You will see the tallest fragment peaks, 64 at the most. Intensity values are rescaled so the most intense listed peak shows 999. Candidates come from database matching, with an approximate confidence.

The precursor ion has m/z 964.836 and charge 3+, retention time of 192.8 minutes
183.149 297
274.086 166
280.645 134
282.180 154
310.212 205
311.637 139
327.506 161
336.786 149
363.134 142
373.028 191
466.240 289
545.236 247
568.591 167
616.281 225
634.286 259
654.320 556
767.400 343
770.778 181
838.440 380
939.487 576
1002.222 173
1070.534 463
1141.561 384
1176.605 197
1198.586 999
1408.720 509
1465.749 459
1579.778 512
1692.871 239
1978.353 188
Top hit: ASGM[+15.9949]TVAPLVSGLINGPLGAMTALSTGFSR
Confidence: 0.90
PTMs: oxidation on M4
Elemental formula: C125H210N34O40S2
Bonds covered: 14 of 29
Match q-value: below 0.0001
Organism: Chlorobaculum tepidum
Observed mass: 2891.486 Da
What each peak is: 1198.586 (y12); 939.487 (y9); 654.320 (y6); 1579.778 (y16); 1408.720 (y14); 1070.534 (y10); 1465.749 (y15); 1141.561 (y11); 838.440 (y8); 767.400 (y7); 466.240 (y4); 634.286 (b7); 545.236 (b6-H2O); 1692.871 (y17); 616.281 (b7-H2O); 310.212 (internal PLV); 282.180 (internal APL); 363.134 (b4)

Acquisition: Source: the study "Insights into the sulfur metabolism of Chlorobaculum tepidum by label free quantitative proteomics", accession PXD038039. Sample species: Chlorobaculum tepidum TLS. The sample: material: whole cell lysate; time: 20 hours post incubation. enzyme=trypsin. Precursors were fragmented using HCD.